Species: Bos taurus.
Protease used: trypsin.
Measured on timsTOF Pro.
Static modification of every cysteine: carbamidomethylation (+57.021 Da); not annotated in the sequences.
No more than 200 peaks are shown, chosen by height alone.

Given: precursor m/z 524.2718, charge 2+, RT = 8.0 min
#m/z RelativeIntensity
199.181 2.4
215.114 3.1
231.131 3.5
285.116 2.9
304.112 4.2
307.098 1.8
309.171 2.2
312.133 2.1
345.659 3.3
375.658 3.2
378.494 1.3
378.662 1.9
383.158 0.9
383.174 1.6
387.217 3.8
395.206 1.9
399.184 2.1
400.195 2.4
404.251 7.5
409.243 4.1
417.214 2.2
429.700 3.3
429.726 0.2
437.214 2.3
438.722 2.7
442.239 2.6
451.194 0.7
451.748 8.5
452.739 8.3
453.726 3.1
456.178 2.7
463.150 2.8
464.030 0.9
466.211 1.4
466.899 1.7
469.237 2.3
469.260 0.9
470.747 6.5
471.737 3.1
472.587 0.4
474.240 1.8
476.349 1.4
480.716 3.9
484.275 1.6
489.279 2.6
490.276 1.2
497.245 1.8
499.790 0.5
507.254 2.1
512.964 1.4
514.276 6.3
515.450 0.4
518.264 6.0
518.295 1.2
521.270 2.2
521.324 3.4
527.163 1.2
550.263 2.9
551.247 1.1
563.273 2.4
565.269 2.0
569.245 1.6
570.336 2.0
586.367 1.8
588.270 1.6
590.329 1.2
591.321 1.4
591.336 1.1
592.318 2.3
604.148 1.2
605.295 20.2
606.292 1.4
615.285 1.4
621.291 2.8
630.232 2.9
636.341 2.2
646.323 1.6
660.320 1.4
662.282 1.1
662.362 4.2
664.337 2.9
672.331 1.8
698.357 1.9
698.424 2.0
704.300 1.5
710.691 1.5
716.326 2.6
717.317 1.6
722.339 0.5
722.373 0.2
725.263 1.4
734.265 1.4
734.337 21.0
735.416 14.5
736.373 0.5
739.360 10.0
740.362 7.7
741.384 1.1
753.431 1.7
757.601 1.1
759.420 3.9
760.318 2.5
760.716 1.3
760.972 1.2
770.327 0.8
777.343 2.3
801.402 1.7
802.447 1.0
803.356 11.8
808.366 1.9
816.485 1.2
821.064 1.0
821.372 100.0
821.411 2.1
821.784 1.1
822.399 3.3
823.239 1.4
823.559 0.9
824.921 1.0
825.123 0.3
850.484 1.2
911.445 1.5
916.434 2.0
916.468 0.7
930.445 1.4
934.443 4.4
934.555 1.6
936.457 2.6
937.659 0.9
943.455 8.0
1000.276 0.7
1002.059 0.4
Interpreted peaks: y3 417.214; y4 518.264; y5 605.295; y6 734.337; y7 821.372; y8 934.443; y3-NH3 400.195; y5-NH3 588.270; y6-H2O 716.326; y6-NH3 717.317; y7-H2O 803.356; y8-H2O 916.434; a2 199.181; internal SES 304.112
Plausible peptides:
1. LISESTNQR 0.99
Modifications: none | Mass error: -6.3 ppm | Intensity explained: 40% | Cleavages seen: 6 of 8 | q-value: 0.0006 | Taxon: Bos taurus